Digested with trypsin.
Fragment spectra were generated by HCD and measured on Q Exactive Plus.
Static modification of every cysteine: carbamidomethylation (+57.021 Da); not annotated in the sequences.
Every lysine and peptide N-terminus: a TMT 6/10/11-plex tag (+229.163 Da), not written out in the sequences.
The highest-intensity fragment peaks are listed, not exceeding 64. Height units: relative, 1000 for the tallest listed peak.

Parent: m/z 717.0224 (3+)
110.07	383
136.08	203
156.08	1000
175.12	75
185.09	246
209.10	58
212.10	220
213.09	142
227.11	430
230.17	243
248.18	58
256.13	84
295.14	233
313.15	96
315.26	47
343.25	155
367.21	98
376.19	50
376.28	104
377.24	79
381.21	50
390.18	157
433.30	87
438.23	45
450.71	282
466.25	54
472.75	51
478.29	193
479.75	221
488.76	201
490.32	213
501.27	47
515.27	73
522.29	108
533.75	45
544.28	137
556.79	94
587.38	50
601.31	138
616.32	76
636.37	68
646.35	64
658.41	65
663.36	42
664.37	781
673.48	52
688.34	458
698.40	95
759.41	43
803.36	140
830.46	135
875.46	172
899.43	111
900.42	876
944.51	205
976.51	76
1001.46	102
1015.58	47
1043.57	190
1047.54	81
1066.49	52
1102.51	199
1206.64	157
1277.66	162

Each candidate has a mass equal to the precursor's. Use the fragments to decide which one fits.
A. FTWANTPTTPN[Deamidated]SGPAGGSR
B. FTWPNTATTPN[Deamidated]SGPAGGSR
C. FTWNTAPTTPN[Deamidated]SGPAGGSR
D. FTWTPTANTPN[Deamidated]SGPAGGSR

Selected: B, FTWPNTATTPN[Deamidated]SGPAGGSR.

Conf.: very high
Annotated peaks:
175.12	y1
376.19	y4
544.28	y6
601.31	y7
688.34	y8
803.36	y9
900.42	y10
450.71	y10^2
1001.46	y11
1102.51	y12
377.24	b1
478.29	b2
664.37	b3
875.46	b5
976.51	b6
1047.54	b7
646.35	b3-H2O
636.37	a3
295.14	internal-PNT-H2O
313.15	internal-PNT
230.17	tag ion